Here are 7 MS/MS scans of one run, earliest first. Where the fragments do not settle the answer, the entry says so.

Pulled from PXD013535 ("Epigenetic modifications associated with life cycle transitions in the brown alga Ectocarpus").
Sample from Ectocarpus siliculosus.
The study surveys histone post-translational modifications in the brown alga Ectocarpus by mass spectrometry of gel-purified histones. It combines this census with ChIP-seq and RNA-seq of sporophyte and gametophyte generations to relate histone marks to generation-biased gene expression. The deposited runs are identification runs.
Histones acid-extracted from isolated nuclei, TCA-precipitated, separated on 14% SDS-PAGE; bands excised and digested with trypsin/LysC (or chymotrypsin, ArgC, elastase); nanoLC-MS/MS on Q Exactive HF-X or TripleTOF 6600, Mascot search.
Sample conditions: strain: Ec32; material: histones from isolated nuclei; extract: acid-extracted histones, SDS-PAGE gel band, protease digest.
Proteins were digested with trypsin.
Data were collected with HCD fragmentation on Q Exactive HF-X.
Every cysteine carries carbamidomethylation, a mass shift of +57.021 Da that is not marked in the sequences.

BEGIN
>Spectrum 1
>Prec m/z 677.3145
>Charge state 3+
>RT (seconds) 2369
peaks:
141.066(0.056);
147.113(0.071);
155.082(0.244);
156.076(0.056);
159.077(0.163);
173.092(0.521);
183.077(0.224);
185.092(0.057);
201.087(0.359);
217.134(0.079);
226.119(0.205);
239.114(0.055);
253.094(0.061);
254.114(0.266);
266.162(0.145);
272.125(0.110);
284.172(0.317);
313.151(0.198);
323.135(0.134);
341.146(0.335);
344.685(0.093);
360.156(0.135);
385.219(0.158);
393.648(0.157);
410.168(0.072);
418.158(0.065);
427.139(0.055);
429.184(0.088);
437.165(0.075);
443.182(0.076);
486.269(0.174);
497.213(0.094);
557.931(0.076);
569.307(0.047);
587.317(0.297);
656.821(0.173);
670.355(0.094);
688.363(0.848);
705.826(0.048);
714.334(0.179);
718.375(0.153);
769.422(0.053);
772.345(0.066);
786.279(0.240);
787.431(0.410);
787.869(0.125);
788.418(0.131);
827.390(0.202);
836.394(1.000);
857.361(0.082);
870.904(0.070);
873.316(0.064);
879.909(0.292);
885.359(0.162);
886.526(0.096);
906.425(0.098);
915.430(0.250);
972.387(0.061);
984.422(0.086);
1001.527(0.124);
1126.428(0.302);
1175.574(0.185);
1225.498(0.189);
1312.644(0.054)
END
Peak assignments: a2+ 173.092; b2+ 201.087; y21++ 879.909; b3-H2O+ 254.114; y22++ 915.430; b2-H2O+ 183.077; b3+ 272.125; y22-H2O++ 906.425; y21-H2O++ 870.904
Interpretation: [Acetyl]-SAAPASSGGTAAGGGGGGENKGNR
Conf.: 40%

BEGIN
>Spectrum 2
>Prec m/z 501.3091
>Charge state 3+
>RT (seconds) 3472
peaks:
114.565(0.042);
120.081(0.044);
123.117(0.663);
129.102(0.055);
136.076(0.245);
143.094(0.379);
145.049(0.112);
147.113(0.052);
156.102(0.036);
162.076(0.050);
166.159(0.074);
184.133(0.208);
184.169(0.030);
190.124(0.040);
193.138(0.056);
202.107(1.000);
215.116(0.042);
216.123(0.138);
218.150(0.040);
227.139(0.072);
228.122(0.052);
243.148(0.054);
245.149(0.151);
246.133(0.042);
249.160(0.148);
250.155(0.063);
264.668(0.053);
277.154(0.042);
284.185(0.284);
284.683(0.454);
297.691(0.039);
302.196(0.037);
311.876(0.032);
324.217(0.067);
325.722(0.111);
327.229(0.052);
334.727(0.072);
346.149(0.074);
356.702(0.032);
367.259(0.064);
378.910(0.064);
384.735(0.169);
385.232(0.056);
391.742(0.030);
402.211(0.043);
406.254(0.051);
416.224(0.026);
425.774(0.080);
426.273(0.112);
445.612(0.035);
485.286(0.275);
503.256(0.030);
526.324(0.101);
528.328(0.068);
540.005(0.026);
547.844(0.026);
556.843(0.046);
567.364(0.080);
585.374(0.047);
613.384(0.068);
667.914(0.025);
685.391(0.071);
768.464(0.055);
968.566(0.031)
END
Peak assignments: imm Y 136.076; a2+ 249.160; y8-NH3++ 425.774; y10++ 528.328; y12++ 613.384; y1-H2O+ 129.102; y1+ 147.113; y11++ 556.843; b2+ 277.154; y2+ 218.150
Interpretation: YLLGTSLARPVIAK
Conf.: 90%
Mods: none | Calculated monoisotopic mass: 1500.9028 Da | Cleavages seen: 5 of 13 | Source protein: Argininosuccinate synthase (ASS, D8LD12) | Protein positions: 99-112 | Taxon: Ectocarpus siliculosus

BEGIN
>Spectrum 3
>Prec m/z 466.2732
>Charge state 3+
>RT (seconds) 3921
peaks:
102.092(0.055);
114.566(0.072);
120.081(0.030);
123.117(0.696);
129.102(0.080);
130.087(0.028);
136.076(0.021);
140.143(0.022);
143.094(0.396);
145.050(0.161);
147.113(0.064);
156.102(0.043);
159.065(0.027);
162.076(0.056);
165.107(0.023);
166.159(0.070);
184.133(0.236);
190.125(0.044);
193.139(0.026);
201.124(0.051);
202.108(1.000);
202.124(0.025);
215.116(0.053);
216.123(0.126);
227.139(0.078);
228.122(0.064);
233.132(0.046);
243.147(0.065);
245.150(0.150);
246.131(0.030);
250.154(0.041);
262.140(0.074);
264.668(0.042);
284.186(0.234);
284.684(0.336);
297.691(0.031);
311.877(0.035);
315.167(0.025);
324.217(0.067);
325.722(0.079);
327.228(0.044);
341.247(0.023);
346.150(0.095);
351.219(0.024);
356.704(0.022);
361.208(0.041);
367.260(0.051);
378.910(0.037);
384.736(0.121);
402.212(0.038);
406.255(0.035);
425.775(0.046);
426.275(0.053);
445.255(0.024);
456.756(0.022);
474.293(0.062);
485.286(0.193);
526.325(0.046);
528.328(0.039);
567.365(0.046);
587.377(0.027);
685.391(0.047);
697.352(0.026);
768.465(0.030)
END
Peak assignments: y1-H2O+ 129.102; y2+ 262.140; y1+ 147.113; y4+ 474.293; a2+ 201.124; y3+ 361.208; y1-NH3+ 130.087; y5+ 587.377; b6+ 697.352
Interpretation: DLKPENLLLVDK
Conf.: 90%
Mods: none | Calculated monoisotopic mass: 1395.7973 Da | Cleavages seen: 6 of 11 | Source protein: N/a (CDPK:5, D8LE50) | Protein positions: 140-151 | Taxon: Ectocarpus siliculosus

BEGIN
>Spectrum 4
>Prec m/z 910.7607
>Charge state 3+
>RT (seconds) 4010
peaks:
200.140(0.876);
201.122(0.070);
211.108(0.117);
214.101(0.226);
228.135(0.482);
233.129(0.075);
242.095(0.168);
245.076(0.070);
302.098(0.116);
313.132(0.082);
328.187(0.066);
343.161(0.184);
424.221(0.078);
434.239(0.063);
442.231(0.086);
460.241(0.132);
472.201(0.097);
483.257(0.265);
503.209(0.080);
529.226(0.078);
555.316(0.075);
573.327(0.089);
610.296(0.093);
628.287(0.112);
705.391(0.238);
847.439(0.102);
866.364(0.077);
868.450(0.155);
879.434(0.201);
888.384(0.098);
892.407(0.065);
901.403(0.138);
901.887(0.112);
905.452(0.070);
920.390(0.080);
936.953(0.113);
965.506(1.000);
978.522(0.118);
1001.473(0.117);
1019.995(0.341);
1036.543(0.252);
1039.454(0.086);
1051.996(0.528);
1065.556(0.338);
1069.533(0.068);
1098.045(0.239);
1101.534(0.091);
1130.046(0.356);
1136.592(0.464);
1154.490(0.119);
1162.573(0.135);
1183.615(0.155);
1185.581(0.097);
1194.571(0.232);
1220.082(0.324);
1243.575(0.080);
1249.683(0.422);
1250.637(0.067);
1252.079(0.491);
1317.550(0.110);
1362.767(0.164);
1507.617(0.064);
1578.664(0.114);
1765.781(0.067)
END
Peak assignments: y9+ 965.506; a2+ 200.140; y19++ 1051.996; y23++ 1252.079; b2+ 228.135; y21++ 1130.046; y19-CH4SO++ 1019.995; y23-CH4SO++ 1220.082; y9++ 483.257; y10+ 1036.543; y21-CH4SO++ 1098.045; y7+ 705.391; y22++ 1194.571; y16++ 879.434; b3+ 343.161; y8+ 868.450; y11+ 1183.615; b2-NH3+ 211.108; y18++ 1001.473; internal DEG 302.098; y17++ 936.953; b6+ 628.287; y16-CH4SO++ 847.439; b4+ 472.201; y20++ 1101.534; y23-NH3++ 1243.575; b5+ 529.226; internal VT 201.122; internal DE 245.076; y20-CH4SO++ 1069.533; b16+ 1765.781; y4+ 434.239
Interpretation: NLDEGVTEDAM[Oxidation]REAFAPYGTITSAR
Conf.: 99%
Mods: oxidation on M11 | Calculated monoisotopic mass: 2729.2603 Da | Cleavages seen: 14 of 24 | Source protein: Polyadenylate-binding protein (PABP, D8LTD5) | Protein positions: 346-370 | Taxon: Ectocarpus siliculosus

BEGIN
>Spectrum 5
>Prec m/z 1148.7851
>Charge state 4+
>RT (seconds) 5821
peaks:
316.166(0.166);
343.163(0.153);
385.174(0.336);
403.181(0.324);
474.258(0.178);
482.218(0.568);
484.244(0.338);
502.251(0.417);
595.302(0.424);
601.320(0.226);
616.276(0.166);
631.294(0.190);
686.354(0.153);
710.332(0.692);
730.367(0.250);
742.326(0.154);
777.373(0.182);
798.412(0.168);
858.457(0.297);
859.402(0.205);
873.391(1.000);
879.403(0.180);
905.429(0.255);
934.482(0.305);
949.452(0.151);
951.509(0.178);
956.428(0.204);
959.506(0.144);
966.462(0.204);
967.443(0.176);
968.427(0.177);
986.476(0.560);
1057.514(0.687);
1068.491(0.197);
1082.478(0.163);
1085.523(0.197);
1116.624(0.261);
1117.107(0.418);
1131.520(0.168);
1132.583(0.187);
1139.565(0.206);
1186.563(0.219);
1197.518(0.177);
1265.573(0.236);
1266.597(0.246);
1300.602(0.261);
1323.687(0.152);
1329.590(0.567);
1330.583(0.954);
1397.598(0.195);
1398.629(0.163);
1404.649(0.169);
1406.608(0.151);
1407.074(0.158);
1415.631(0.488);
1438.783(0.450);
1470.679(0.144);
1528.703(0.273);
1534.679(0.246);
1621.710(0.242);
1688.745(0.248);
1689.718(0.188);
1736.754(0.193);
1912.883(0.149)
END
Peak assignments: y6+ 873.391; y5+ 710.332; y8+ 1057.514; y3+ 482.218; y7+ 986.476; y11+ 1415.631; y4+ 595.302; b5+ 502.251; b5-H2O+ 484.244; b4-H2O+ 385.174; b4+ 403.181; y12+ 1528.703; y10+ 1300.602; b7+ 730.367; b6+ 601.320; y9+ 1186.563; b21-H2O++ 1139.565; y26+++ 1068.491; y11-H2O+ 1397.598; a5+ 474.258; internal VEN 343.163
Interpretation: VSDTVVEPYNATLSVHQLVENADQCFM[Oxidation]LDNEALYDICFR
Conf.: 90%
Mods: oxidation on M27 | Calculated monoisotopic mass: 4591.0982 Da | Cleavages seen: 15 of 38 | Source protein: Tubulin beta chain (TUB, D7FNQ3) | Protein positions: 202-240 | Taxon: Ectocarpus siliculosus

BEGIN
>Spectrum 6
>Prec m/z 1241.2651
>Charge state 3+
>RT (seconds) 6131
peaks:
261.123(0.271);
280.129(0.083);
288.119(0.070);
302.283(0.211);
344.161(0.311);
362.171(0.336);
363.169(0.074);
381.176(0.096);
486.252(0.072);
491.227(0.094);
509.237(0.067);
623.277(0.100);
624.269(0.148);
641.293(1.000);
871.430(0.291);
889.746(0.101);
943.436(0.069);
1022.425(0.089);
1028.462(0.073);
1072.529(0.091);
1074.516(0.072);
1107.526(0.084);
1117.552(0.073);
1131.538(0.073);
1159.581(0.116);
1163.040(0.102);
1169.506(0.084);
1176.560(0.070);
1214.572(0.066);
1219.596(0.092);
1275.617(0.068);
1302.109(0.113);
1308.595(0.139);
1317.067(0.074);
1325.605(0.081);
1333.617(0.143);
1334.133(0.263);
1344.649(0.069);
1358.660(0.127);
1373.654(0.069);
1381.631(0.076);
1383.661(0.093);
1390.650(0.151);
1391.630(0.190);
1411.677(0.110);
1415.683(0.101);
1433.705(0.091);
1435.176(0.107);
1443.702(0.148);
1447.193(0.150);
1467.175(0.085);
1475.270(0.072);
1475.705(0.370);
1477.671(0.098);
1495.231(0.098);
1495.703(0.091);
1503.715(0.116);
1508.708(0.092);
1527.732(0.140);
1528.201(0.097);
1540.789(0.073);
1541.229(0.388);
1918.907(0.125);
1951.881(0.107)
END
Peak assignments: y15++ 623.277; y14+ 1131.538; y13+ 1074.516; y11-NH3+ 943.436; y12++ 509.237
Interpretation: SLSSFGLFGEQDQAAVPGGTLSVIDNGGGGGGGGERAGSR
Conf.: 60%

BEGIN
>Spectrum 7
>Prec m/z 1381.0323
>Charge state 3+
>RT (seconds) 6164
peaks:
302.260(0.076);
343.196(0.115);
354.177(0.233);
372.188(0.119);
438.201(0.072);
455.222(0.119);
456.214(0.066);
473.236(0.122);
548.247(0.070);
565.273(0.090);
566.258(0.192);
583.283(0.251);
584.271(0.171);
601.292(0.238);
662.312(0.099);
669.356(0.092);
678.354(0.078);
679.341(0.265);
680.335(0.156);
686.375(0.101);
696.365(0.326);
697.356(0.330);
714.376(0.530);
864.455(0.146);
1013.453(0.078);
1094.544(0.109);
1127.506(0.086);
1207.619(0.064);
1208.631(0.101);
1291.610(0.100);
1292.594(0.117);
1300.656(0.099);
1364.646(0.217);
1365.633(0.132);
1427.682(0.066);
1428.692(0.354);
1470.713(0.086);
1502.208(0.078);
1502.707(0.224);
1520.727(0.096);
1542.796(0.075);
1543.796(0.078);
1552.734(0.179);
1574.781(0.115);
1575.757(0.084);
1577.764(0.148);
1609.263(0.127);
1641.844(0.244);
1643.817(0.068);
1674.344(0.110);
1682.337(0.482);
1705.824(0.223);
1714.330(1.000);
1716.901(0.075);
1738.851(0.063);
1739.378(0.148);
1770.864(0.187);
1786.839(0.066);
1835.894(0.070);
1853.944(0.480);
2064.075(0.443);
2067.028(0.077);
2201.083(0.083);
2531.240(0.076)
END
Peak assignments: y30++ 1714.330; b7+ 714.376; y16+ 1853.944; y18+ 2064.075; y25++ 1428.692; b7-NH3+ 697.356; b7-H2O+ 696.365; b6-H2O+ 583.283; y14+ 1641.844; b6+ 601.292; b4-H2O+ 354.177; y26++ isotope 1502.707; y30-NH3++ 1705.824; y27++ 1552.734; b6-NH3+ 584.271; y7+ 864.455; y28++ 1609.263; b5+ 473.236; b5-H2O+ 455.222; b4+ 372.188; b29++ 1574.781; internal ITQ 343.196; y9+ 1094.544; a7+ 686.375; y19+ 2201.083; y26++ 1502.208; y16-H2O+ 1835.894; b5-NH3+ 456.214; y10+ 1207.619; y15-H2O+ 1738.851
Interpretation: NGSITQLPILTM[Oxidation]PNDDITHPIPDLTGYITEGQIYLDR
Conf.: 90%
Mods: oxidation on M12 | Calculated monoisotopic mass: 4140.0725 Da | Cleavages seen: 16 of 36 | Source protein: Vacuolar proton pump subunit B (Esi_0111_0009, D8LCT6) | Protein positions: 315-351 | Taxon: Ectocarpus siliculosus